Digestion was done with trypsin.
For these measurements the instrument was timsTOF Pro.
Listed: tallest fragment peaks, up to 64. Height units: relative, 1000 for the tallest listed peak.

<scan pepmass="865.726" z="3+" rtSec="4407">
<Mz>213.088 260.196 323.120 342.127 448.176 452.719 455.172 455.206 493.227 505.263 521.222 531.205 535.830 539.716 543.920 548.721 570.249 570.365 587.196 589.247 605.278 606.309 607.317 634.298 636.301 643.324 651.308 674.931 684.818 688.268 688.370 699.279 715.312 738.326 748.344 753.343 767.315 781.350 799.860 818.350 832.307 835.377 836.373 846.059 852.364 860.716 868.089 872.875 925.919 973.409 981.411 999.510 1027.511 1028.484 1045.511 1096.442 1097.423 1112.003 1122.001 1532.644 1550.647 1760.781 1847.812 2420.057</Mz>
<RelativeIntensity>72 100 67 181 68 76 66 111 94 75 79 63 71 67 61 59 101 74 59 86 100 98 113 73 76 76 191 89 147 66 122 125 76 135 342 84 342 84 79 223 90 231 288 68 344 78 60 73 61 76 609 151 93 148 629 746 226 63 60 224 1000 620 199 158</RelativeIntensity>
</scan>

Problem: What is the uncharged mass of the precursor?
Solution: It is 2594.156 Da, since (m/z − 1.00728) × 3 gives that value.

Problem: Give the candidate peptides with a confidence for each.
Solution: LDEYLNSPLPDEIDENSM(+15.99)EDIK
Assignment confidence: almost certain

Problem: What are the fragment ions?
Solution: [(213.088, "internal-PD"), (260.196, "y_2"), (342.127, "internal-PDE"), (493.227, "a_4"), (521.222, "b_4"), (539.716, "y_9-18^2"), (548.721, "y_9^2"), (606.309, "a_5"), (634.298, "b_5"), (651.308, "y_5"), (699.279, "internal-PDEIDE"), (738.326, "y_6"), (748.344, "b_6"), (767.315, "y_13-17^2"), (818.350, "b_7-17"), (835.377, "b_7"), (852.364, "y_7"), (981.411, "y_8"), (1027.511, "b_9-18"), (1028.484, "b_9-17"), (1045.511, "b_9"), (1096.442, "y_9"), (1532.644, "y_13-18"), (1550.647, "y_13"), (1760.781, "y_15"), (1847.812, "y_16")]